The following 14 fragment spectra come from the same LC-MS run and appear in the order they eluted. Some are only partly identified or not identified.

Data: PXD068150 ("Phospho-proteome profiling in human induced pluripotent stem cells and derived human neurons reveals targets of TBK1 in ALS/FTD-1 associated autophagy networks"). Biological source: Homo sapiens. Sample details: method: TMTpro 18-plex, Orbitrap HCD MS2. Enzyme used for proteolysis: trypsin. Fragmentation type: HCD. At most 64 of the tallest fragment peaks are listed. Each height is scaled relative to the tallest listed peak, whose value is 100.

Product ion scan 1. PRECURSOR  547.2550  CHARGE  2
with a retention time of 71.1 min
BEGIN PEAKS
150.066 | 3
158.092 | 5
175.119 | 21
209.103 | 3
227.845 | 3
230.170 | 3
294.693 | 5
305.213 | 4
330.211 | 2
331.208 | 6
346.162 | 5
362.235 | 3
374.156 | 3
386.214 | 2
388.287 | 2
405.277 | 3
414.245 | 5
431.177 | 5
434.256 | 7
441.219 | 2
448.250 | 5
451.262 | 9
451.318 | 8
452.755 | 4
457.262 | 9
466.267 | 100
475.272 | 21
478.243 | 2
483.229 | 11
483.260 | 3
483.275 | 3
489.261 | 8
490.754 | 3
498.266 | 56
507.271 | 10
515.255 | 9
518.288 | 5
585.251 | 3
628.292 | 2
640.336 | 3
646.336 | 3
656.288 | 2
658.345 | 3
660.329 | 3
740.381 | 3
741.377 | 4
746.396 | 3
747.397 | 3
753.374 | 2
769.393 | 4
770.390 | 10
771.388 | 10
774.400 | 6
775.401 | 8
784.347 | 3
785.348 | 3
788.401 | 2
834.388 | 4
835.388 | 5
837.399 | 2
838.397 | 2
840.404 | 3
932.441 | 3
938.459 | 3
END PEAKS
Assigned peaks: 498.266 (precursor-H3PO4 2+), 175.119 (y1), 515.255 (precursor-CH4SO 2+), 331.208 (y3), 518.288 (b3-H3PO4), 414.245 (y4-CH4SO), 158.092 (y1-NH3), 305.213 (intact tag), 362.235 (b1), 478.243 (y4)
Shortlist: {"(tmtpro)-GSS(ph)M(ox)GVR": "favoured", "(tmtpro)-GS(ph)SM(ox)GVR": "outside chance"}
The site of the modification is ambiguous.
Observed mass: 1092.495 Da

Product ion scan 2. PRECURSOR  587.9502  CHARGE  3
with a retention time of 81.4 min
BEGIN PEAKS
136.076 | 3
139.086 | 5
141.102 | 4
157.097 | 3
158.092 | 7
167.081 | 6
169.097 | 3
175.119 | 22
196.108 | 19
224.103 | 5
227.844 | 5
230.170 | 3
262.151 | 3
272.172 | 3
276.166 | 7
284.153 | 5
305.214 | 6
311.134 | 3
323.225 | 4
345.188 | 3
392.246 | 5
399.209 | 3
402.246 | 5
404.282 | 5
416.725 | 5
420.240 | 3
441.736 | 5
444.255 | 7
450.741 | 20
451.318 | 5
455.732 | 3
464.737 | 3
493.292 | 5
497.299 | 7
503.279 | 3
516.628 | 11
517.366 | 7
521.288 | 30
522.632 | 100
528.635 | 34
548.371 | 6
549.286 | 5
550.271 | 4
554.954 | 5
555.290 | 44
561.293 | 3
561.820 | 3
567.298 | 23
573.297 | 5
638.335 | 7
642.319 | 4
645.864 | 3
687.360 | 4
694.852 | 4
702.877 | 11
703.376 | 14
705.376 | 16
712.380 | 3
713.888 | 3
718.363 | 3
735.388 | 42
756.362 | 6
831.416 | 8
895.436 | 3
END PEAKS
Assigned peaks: 555.290 (precursor-H3PO4 3+), 175.119 (y1), 497.299 (b6-H3PO4 2+), 158.092 (y1-NH3), 517.366 (b2), 276.166 (y2), 444.255 (y4-H3PO4), 305.214 (intact tag), 404.282 (b1), 573.297 (y5-H3PO4), 694.852 (b9-H3PO4 2+), 561.820 (b7-H3PO4 2+), 345.188 (y3-H3PO4)
Shortlist: {"(tmtpro)-VIHRNS(ph)EVS(ph)TR": "probable"}
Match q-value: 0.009 | Observed mass: 1760.829 Da | Order not shown by the fragments: H3-S9
Further peaks fit a co-eluting peptide: (tmtpro)-SEPSGS(ph)PPAPAHSR, 3+, precursor 587.61. Ions: 262.151 (y2), 399.209 (y3), 521.288 (b2), 567.298 (y5), 638.335 (y6), 705.376 (b4), 735.388 (y7)

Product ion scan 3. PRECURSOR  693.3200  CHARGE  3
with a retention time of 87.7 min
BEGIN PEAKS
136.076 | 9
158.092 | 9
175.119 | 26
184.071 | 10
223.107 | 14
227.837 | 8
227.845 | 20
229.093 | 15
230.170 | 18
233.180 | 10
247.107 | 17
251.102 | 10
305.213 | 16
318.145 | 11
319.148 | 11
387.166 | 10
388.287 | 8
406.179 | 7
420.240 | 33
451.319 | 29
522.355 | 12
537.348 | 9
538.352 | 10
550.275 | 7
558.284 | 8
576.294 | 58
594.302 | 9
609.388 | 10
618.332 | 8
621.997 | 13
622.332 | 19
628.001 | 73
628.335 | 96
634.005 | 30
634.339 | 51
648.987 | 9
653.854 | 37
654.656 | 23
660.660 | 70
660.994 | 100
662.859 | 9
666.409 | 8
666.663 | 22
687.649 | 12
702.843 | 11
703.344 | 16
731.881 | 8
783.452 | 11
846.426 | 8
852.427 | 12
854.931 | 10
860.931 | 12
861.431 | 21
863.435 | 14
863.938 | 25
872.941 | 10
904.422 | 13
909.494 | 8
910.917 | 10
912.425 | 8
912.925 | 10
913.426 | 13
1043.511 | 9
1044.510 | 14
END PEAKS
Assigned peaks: 660.994 (precursor-H3PO4 3+ iso1), 660.660 (precursor-H3PO4 3+), 576.294 (b3-H3PO4), 653.854 (y11-H3PO4 2+), 420.240 (b1), 451.319 (y1), 703.344 (y11 2+ iso1), 305.213 (intact tag), 522.355 (y2), 687.649 (precursor-NH3 3+), 702.843 (y11 2+), 783.452 (y5), 609.388 (y3), 909.494 (y7-H3PO4)
Shortlist: {"(tmtpro)-DSS(ph)PSGRGS(ph)SSSAK(tmtpro)": "uncertain", "(tmtpro)-DSS(ph)PS(ph)GRGSSSSAK(tmtpro)": "outside chance", "(tmtpro)-DSS(ph)PSGRGSSS(ph)SAK(tmtpro)": "outside chance"}
The site of the modification is ambiguous.
Observed mass: 2076.938 Da

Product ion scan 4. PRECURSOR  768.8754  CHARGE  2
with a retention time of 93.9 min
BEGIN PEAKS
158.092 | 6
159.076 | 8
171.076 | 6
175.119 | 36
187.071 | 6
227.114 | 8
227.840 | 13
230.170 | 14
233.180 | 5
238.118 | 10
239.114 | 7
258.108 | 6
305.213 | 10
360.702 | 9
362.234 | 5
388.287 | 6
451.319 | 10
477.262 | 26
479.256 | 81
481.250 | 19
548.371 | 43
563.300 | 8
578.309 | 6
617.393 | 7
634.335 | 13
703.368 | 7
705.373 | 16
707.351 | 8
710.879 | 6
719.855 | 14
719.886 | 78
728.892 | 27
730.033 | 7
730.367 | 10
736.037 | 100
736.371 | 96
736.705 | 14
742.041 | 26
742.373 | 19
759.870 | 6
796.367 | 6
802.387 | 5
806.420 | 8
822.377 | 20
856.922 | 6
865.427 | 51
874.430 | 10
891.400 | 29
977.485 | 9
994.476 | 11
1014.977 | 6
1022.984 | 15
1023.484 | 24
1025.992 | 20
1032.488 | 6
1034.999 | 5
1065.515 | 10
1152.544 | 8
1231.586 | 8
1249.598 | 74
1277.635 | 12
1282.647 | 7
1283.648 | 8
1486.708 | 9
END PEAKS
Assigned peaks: 719.886 (precursor-H3PO4 2+), 548.371 (y2), 891.400 (b6-H3PO4), 822.377 (b5), 305.213 (intact tag), 451.319 (y1), 707.351 (b4), 617.393 (y3-H3PO4), 759.870 (precursor-H2O 2+), 578.309 (b3), 362.234 (b1)
Shortlist: {"(tmtpro)-GSEEDS(ph)PK(tmtpro)": "secure"}
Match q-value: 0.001 | Observed mass: 1535.736 Da | Order not shown by the fragments: S2-E3

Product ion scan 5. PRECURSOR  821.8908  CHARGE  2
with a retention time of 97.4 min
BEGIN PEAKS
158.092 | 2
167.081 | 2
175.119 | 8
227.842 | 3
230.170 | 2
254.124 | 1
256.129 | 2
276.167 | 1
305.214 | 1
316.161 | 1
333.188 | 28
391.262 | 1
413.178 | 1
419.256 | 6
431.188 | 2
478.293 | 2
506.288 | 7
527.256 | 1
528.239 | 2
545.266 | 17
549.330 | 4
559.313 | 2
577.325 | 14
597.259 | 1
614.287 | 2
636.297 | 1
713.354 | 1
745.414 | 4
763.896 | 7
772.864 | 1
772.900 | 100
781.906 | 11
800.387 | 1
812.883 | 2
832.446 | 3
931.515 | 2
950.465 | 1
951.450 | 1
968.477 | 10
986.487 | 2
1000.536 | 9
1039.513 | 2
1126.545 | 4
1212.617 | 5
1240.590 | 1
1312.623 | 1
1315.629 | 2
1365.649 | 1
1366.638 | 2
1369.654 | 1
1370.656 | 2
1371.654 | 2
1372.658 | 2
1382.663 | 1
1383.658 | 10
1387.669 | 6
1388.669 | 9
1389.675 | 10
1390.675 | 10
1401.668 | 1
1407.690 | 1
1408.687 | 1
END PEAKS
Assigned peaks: 772.900 (precursor-H3PO4 2+), 333.188 (y3), 545.266 (y5), 577.325 (b3), 968.477 (y10-H3PO4), 1000.536 (b8-H3PO4), 175.119 (y1), 506.288 (b2), 419.256 (b1), 1212.617 (b10-H3PO4), 1126.545 (y12-H3PO4), 549.330 (a3), 745.414 (b5), 832.446 (b6), 158.092 (y1-NH3), 614.287 (y6-H3PO4), 1039.513 (y11-H3PO4), 478.293 (a2), 812.883 (precursor-H2O 2+), 931.515 (b7), 431.188 (y4-NH3), 528.239 (y5-NH3), 256.129 (internal SAP), 559.313 (b3-H2O), 713.354 (y7-H3PO4), 800.387 (y8-H3PO4), 316.161 (y3-NH3), 305.214 (intact tag), 391.262 (a1), 527.256 (y5-H2O), 276.167 (y2)
Shortlist: {"(tmtpro)-NSAPASVS(ph)PDGTR": "secure"}
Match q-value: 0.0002 | Observed mass: 1641.767 Da | Order not shown by the fragments: P4-A5, P9-D10

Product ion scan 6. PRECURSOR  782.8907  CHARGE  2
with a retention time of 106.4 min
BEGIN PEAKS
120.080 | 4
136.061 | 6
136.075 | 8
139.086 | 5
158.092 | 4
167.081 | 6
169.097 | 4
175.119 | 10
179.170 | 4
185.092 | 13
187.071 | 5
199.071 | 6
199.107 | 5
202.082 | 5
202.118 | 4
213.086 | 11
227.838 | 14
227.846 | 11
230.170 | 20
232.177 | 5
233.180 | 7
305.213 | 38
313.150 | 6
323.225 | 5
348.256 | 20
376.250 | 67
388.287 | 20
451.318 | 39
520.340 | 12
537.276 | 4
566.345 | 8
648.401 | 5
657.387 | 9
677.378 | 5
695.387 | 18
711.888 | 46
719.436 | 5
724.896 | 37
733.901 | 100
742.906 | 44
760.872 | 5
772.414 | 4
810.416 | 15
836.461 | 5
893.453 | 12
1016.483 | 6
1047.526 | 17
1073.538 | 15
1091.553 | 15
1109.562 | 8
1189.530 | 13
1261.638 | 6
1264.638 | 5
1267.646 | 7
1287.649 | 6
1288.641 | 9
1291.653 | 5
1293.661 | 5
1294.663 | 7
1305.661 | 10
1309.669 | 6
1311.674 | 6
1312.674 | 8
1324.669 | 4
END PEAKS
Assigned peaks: 733.901 (precursor-H3PO4 2+), 376.250 (b1), 451.318 (y1), 305.213 (intact tag), 348.256 (a1), 695.387 (y3), 1091.553 (y7-H3PO4), 810.416 (y4), 1189.530 (y7), 893.453 (y5-H3PO4), 657.387 (b4-H3PO4), 566.345 (y2), 1016.483 (b7-H3PO4), 677.378 (y3-H2O), 772.414 (b5-H3PO4)
Shortlist: {"(tmtpro)-APTT(ph)DEDK(tmtpro)": "probable", "(tmtpro)-APT(ph)TDEDK(tmtpro)": "outside chance"}
The site of the modification is ambiguous.
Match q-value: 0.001 | Observed mass: 1563.767 Da | Order not shown by the fragments: P2-T4

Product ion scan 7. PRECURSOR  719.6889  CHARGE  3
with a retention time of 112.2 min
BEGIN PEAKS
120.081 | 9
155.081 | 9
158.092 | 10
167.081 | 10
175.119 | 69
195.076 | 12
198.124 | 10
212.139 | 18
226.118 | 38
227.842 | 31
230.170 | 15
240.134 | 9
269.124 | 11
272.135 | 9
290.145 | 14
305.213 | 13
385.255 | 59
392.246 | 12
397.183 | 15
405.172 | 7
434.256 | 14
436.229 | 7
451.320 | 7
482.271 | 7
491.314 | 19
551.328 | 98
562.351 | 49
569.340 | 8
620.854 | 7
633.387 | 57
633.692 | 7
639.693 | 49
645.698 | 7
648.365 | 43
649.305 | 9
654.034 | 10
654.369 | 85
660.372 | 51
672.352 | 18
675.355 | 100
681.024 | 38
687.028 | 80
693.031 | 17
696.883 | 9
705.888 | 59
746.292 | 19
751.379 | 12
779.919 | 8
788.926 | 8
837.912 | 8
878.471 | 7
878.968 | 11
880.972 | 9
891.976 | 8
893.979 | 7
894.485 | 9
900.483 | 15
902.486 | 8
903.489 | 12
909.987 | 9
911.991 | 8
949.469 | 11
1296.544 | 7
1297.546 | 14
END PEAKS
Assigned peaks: 551.328 (y5-H3PO4), 687.028 (precursor-H3PO4 3+), 175.119 (y1), 385.255 (y3), 705.888 (b8-H3PO4 2+), 434.256 (b1), 305.213 (intact tag), 751.379 (b4), 158.092 (y1-NH3), 649.305 (y5), 837.912 (b10-H3PO4 2+), 620.854 (b6 2+)
Shortlist: {"(tmtpro)-ETSEGK(tmtpro)TS(ph)PS(ph)PIR": "probable", "(tmtpro)-ETSEGK(tmtpro)T(ph)SPS(ph)PIR": "outside chance"}
The site of the modification is ambiguous.
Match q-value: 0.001 | Observed mass: 2156.045 Da | Order not shown by the fragments: T2-E4, G5-K6, T7-S8, P9-S10, P11-I12

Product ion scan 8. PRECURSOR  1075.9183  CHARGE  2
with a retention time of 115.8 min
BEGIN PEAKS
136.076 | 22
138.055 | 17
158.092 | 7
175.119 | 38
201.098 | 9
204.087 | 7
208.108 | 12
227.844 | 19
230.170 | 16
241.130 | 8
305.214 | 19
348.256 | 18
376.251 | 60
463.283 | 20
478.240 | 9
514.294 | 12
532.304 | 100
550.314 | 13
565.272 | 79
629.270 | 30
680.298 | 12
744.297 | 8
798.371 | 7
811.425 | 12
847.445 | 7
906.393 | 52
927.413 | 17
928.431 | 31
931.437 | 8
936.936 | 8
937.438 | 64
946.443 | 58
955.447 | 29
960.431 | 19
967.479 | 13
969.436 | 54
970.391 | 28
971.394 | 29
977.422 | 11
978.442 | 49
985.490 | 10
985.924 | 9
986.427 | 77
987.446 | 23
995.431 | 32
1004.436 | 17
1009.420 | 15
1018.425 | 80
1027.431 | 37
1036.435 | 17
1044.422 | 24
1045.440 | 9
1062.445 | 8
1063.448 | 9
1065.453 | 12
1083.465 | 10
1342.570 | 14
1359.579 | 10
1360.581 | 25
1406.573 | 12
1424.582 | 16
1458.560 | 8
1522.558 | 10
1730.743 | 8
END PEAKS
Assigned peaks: 532.304 (b3-H3PO4), 565.272 (y5-CH4SO), 376.251 (b1), 906.393 (y8-CH4SO), 175.119 (y1), 629.270 (y5), 971.394 (y8 iso1), 970.391 (y8), 136.076 (Imm-Y), 463.283 (b2), 305.214 (intact tag), 348.256 (a1), 927.413 (b6), 1424.582 (b11-H3PO4), 680.298 (y6-CH4SO), 1083.465 (b8-H3PO4), 1522.558 (b11), 478.240 (y4-CH4SO), 744.297 (y6), 798.371 (b5), 158.092 (y1-NH3)
Shortlist: {"(tmtpro)-ASS(ph)PAESS(ph)PEDSGYM(ox)R": "uncertain", "(tmtpro)-ASSPAES(ph)S(ph)PEDSGYM(ox)R": "outside chance", "(tmtpro)-ASS(ph)PAES(ph)SPEDSGYM(ox)R": "outside chance"}
The site of the modification is ambiguous.
Observed mass: 2149.822 Da

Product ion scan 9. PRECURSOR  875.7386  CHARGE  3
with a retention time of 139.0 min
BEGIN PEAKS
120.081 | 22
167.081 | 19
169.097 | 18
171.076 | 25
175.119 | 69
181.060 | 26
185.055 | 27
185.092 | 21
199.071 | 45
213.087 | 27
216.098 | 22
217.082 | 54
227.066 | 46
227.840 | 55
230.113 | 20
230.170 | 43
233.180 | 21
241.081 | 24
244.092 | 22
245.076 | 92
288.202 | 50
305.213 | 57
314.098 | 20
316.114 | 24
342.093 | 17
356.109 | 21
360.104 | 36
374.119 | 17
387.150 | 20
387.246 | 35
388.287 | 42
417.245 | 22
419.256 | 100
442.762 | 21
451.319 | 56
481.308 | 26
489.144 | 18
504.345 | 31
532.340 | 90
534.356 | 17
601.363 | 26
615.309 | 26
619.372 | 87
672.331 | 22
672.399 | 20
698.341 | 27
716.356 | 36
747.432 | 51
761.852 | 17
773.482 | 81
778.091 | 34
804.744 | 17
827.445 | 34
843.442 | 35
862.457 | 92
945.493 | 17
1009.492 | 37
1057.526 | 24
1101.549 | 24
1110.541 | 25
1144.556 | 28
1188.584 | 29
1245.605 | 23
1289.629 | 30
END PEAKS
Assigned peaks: 419.256 (b1), 862.457 (b5), 532.340 (b2), 619.372 (b3), 175.119 (y1), 305.213 (intact tag), 747.432 (b4), 288.202 (y2), 1009.492 (b6), 716.356 (y6-H3PO4), 504.345 (a2), 1289.629 (y12-H3PO4), 1188.584 (y11-H3PO4), 601.363 (b3-H2O), 615.309 (y5-H3PO4), 1110.541 (b7), 1101.549 (y10-H3PO4), 417.245 (y3), 945.493 (b6-CH4SO)
Shortlist: {"(tmtpro)-NISQDM(ox)TQTSGTNLTS(ph)EELR": "probable"}
Observed mass: 2624.194 Da | Order not shown by the fragments: Q8-E17

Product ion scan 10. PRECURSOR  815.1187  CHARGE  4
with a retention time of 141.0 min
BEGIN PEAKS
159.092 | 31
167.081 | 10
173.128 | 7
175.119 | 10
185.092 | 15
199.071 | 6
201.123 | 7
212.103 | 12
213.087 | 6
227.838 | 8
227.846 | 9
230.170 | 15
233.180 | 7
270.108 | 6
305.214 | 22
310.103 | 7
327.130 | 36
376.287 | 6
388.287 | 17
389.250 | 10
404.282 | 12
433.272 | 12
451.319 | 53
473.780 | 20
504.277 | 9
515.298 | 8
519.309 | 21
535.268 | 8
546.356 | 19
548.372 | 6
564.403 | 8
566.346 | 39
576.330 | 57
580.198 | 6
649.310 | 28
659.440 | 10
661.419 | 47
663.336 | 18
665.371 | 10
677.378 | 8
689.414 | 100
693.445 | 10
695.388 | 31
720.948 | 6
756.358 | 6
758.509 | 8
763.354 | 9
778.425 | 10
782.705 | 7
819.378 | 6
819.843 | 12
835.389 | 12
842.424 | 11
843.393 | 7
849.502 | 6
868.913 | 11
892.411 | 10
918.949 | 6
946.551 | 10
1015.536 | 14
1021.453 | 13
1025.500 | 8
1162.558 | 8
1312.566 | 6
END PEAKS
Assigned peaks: 159.092 (Imm-W), 649.310 (b3), 305.214 (intact tag), 1021.453 (b6), 835.389 (b4), 868.913 (y16-H3PO4 2+), 892.411 (b5), 389.250 (y3), 175.119 (y1), 504.277 (y4), 535.268 (b2), 1162.558 (y10-H3PO4), 1025.500 (y9-H3PO4), 843.393 (y7), 819.378 (y15-H3PO4 2+), 756.358 (y6)
Shortlist: {"(tmtpro)-DDNWGETTTVVTGTSEHS(ph)ISHDDLTR": "probable"}
Observed mass: 3256.446 Da | Order not shown by the fragments: D1-D2, T7-I19, H21-D22, L24-T25

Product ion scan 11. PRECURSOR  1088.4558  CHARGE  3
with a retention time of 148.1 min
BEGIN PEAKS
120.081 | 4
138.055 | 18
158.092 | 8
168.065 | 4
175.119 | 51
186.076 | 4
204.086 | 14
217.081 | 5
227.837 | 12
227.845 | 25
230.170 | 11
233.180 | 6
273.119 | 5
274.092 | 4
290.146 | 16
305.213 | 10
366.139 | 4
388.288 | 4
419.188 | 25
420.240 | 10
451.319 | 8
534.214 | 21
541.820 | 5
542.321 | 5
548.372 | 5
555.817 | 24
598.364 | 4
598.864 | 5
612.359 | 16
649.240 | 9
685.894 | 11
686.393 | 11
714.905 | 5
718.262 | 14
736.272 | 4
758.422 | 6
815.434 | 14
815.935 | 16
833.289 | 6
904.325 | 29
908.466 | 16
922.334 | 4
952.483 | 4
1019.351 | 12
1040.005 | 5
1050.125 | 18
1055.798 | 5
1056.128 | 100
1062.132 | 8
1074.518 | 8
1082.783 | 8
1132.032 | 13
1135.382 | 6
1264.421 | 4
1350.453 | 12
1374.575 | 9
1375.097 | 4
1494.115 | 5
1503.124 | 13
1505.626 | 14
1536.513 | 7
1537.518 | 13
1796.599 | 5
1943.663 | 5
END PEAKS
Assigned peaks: 175.119 (y1), 904.325 (y8-H3PO4), 419.188 (y3), 555.817 (b4 2+), 534.214 (y4), 815.935 (b9 2+ iso1), 612.359 (b5 2+), 290.146 (y2), 908.466 (b11 2+), 718.262 (y6-H3PO4), 815.434 (b9 2+), 1537.518 (y14-H3PO4 iso1), 1019.351 (y9-H3PO4), 1350.453 (y12-H3PO4), 686.393 (b6 2+ iso1), 685.894 (b6 2+), 305.213 (intact tag), 420.240 (b1), 649.240 (y5), 1082.783 (precursor-NH3 3+), 158.092 (y1-NH3), 1536.513 (y14-H3PO4), 833.289 (y7-H3PO4), 217.081 (internal SE), 273.119 (y2-NH3), 1055.798 (precursor-H3PO4 3+), 120.081 (Imm-F)
Shortlist: {"(tmtpro)-DK(tmtpro)EEIFGSDADSEDDADS(ph)DDEDR": "secure"}
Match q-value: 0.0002 | Observed mass: 3262.346 Da | Order not shown by the fragments: K2-E4, G7-D9, A10-D11, S12-S18

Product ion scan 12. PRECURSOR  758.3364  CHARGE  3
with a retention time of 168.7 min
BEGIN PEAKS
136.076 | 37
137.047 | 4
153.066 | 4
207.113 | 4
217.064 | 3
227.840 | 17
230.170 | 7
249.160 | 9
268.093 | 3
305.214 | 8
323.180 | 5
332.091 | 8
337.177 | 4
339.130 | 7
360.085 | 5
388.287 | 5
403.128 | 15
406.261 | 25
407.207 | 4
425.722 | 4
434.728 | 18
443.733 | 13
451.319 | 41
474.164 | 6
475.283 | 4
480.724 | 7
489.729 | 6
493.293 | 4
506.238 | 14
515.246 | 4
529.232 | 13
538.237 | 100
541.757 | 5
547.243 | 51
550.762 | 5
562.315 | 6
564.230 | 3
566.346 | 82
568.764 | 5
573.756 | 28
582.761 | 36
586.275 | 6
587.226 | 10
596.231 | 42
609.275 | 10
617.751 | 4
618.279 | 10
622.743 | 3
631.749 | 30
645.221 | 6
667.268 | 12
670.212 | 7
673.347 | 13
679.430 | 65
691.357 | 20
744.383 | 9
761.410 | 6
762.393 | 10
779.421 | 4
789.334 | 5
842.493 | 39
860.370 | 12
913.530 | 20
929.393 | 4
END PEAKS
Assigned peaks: 566.346 (y2), 679.430 (y3), 451.319 (y1), 842.493 (y4), 136.076 (Imm-Y), 406.261 (b1), 913.530 (y5), 691.357 (b4-H3PO4), 860.370 (b5), 762.393 (b5-H3PO4), 305.214 (intact tag), 562.315 (b3-H3PO4), 789.334 (b4), 493.293 (b2), 475.283 (b2-H2O), 929.393 (b6-H3PO4)
Shortlist: {"(tmtpro)-TSS(ph)EAS(ph)M(ox)DAAYLDK(tmtpro)": "probable"}
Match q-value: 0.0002 | Observed mass: 2271.987 Da | Order not shown by the fragments: S3-E4, S6-A9

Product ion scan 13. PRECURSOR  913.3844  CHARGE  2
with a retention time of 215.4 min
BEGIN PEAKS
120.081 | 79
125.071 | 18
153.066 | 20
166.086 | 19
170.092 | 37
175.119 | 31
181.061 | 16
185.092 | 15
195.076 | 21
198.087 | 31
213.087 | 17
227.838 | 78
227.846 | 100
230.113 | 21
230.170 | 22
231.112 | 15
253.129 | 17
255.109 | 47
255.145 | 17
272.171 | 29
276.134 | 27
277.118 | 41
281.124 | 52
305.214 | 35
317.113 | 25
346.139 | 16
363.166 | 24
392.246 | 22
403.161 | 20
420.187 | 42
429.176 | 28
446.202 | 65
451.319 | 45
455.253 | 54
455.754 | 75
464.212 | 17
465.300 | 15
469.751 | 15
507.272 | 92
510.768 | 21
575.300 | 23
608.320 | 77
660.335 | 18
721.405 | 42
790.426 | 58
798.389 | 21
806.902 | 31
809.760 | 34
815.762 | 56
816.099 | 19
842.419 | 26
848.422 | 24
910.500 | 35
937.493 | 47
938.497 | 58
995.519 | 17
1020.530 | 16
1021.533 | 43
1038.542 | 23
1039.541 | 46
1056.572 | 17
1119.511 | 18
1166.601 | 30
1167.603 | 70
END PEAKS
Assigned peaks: 507.272 (b2), 120.081 (Imm-F), 608.320 (b3), 790.426 (b5-H3PO4), 937.493 (b6-H3PO4), 721.405 (b4), 277.118 (y2-NH3), 305.214 (intact tag), 1166.601 (b8-H3PO4), 276.134 (y2-H2O), 363.166 (y3-H3PO4), 1038.542 (b7-H3PO4), 392.246 (b1), 166.086 (y1), 464.212 (y4-H3PO4)
Shortlist: {"(tmtpro)-SDTIS(ph)FTQTS(ph)QF": "favoured", "(tmtpro)-SDTIS(ph)FTQT(ph)SQF": "outside chance", "(tmtpro)-SDTISFT(ph)QTS(ph)QF": "outside chance"}
The site of the modification is ambiguous.
Observed mass: 1824.754 Da

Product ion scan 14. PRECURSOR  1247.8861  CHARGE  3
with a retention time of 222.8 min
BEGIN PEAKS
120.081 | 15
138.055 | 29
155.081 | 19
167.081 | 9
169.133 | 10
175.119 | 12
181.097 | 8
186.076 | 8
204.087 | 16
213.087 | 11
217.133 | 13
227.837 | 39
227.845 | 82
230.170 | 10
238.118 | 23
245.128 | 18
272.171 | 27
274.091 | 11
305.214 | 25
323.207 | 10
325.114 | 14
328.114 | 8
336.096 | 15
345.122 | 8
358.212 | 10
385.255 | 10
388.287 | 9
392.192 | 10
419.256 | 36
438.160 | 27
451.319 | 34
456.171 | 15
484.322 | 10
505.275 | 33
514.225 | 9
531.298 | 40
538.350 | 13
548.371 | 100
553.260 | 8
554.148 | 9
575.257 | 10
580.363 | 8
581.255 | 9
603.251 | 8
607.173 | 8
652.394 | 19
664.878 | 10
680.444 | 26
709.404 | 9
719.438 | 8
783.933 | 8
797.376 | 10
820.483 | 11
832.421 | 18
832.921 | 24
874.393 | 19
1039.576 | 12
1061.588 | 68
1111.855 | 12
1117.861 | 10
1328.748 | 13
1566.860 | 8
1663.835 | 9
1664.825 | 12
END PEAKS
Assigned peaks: 548.371 (y2), 1061.588 (y8), 531.298 (y8 2+), 451.319 (y1), 305.214 (intact tag), 832.921 (y14 2+ iso1), 832.421 (y14 2+), 456.171 (b5-H3PO4), 336.096 (internal PGT(ph)), 120.081 (Imm-F), 1328.748 (y11), 1664.825 (y14 iso1), 820.483 (y5), 664.878 (y11 2+), 358.212 (internal PFL), 1663.835 (y14), 554.148 (b5), 581.255 (internal PDDGPV), 514.225 (internal PGSTGN), 603.251 (internal PGT(ph)PGL), 607.173 (b6-H2O), 719.438 (y4), 328.114 (internal DDP)
Shortlist: {"(ac)-AGSDT(ph)APFLSQADDPDDGPVPGT(ph)PGLPGSTGNPK(tmtpro)": "outside chance", "(ac)-AGS(ph)DTAPFLSQADDPDDGPVPGT(ph)PGLPGSTGNPK(tmtpro)": "outside chance"}
The site of the modification is ambiguous.
Observed mass: 3740.636 Da